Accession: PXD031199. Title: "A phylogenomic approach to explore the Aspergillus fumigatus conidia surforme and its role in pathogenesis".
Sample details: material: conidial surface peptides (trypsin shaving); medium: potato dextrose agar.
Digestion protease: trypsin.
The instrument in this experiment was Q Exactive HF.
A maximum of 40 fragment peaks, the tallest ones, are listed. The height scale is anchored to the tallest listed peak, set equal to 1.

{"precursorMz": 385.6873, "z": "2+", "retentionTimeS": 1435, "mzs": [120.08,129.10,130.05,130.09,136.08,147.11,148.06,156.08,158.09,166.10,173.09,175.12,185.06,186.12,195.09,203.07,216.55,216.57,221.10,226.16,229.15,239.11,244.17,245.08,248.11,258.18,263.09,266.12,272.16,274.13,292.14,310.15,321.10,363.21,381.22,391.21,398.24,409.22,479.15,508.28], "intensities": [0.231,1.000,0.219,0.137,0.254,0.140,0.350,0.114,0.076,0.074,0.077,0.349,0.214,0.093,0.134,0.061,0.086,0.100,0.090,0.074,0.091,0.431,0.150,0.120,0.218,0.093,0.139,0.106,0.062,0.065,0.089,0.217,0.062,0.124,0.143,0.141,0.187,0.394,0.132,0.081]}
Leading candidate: HTAVVDE 98%
Error: -0.8 ppm
Intensity explained: 34%
Cleavages seen: 5 of 6
Measured neutral mass: 769.360 Da
Specificity: one end was not made by the enzyme
Annotation: 130.05 -> y1-H2O, 148.06 -> y1, 221.10 -> b2-H2O, 239.11 -> b2, 245.08 -> y2-H2O, 263.09 -> y2, 292.14 -> b3-H2O, 310.15 -> b3, 381.22 -> a4, 391.21 -> b4-H2O, 409.22 -> b4